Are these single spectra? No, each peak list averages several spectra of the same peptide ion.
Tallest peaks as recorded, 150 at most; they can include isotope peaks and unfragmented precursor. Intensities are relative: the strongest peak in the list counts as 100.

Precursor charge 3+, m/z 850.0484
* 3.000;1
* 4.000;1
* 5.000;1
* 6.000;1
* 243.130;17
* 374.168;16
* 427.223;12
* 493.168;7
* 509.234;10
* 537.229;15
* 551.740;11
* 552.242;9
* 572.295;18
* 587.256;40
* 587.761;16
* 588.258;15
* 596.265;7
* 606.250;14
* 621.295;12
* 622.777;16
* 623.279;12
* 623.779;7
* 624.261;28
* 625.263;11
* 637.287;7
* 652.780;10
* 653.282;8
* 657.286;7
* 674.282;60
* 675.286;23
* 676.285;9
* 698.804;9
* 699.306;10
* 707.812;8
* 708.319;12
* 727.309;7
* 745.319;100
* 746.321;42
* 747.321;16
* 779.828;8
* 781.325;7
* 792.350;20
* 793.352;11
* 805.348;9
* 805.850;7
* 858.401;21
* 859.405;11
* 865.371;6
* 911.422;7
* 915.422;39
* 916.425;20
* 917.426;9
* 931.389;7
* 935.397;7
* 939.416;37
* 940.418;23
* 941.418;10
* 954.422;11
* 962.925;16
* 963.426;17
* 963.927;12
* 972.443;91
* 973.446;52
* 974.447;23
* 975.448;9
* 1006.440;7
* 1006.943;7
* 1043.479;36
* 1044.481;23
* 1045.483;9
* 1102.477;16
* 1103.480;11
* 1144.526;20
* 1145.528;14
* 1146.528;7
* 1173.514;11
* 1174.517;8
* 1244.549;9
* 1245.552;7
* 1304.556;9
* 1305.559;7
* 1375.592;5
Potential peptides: {"IEMYSPAFYAAC[+57.0215]TAGGIASC[+57.0215]GLTH": "99%"}
Modified residues: carbamidomethylation on C12 and carbamidomethylation on C20 | Formula: C111H166N28O35S3 | Matched intensity: 85%
Fragment ions: 243.13 (b2); 374.17 (b3); 427.22 (y4); 509.23 (a4); 537.23 (b4); 587.26 (y5); 588.26 (y5 isotope); 596.27 (a5); 606.25 (b5-H2O); 621.30 (internal PAFYAA); 624.26 (b5); 625.26 (b5 isotope); 652.78 (y13^2+); 653.28 (y13^2+ isotope); 674.28 (y6); 675.29 (y6 isotope); 676.29 (y6 2nd isotope); 727.31 (y7-H2O); 745.32 (y7); 746.32 (y7 isotope); 747.32 (y7 2nd isotope); 792.35 (b7); 793.35 (b7 isotope); 805.35 (y16^2+); 805.85 (y16^2+ isotope); 858.40 (y8); 859.41 (y8 isotope); 911.42 (a8); 915.42 (y9); 916.43 (y9 isotope); 917.43 (y9 2nd isotope); 939.42 (b8); 940.42 (b8 isotope); 941.42 (b8 2nd isotope); 962.93 (y19^2+); 963.43 (y19^2+ isotope); 963.93 (y19^2+ 2nd isotope); 972.44 (y10); 973.45 (y10 isotope); 974.45 (y10 2nd isotope); 975.45 (y10 3rd isotope); 1006.44 (y20^2+); 1006.94 (y20^2+ isotope); 1043.48 (y11); 1044.48 (y11 isotope); 1045.48 (y11 2nd isotope); 1102.48 (b9); 1103.48 (b9 isotope); 1144.53 (y12); 1145.53 (a10); 1146.53 (a10 isotope); 1173.51 (b10); 1174.52 (b10 isotope); 1244.55 (b11); 1245.55 (b11 isotope); 1304.56 (y13); 1305.56 (y13 isotope); 1375.59 (y14)

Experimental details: Sample organism: Zea mays. Fragmentation type: CID.